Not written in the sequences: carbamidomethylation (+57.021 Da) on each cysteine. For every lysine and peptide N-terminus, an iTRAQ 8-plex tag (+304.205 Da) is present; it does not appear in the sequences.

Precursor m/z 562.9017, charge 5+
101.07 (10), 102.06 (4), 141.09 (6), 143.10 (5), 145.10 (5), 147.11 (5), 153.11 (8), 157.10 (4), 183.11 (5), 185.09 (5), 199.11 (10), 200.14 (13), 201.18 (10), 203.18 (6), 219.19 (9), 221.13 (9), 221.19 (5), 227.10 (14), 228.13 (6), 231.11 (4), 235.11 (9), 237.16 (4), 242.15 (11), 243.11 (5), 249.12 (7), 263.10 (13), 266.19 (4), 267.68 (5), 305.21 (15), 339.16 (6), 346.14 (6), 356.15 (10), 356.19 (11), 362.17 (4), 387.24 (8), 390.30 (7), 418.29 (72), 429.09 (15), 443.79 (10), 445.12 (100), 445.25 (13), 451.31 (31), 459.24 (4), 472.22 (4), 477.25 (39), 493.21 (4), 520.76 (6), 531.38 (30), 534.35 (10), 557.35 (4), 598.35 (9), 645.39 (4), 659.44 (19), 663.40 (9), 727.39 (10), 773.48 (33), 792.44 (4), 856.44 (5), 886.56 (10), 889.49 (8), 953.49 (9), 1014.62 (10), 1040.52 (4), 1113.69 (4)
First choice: ILQNIQVFDFTFSPEEM[Oxidation]K
Confidence: near certain
Not ruled out: n/a
Modifications: oxidation on M17
Chemical formula: C115[13C]14H200N28[15N]2O37S
Calculated mass: 2809.4822 Da
Precursor error: -3.6 ppm
Cleavages seen: 13 of 17
From protein: Aldo-keto reductase family 1 member A1 (Akr1a1, P51635)
Location: 270-287
Measured neutral mass: 2809.472 Da
Residues whose order the peaks leave open: F8-F12
Explained peaks:
451.31 y1
598.35 y2
727.39 y3
856.44 y4
953.49 y5
477.25 y5++
1040.52 y6
520.76 y6++
418.29 b1
531.38 b2
659.44 b3
773.48 b4
886.56 b5
1014.62 b6
1113.69 b7
534.35 y2-CH4SO
663.40 y3-CH4SO
792.44 y4-CH4SO
889.49 y5-CH4SO
445.25 y5-CH4SO++
390.30 a1
356.15 int PEE
356.19 int LQN
362.17 int VFD
101.07 Imm-Q
102.06 Imm-E
305.21 intact tag

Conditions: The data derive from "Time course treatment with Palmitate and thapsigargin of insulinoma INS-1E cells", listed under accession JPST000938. The sample material stems from Rattus rattus. Recorded for this sample: material: INS-1E insulinoma cells; strain: INS-1E. Digestion protease: trypsin. Precursors were fragmented using HCD; instrument: LTQ Orbitrap Velos.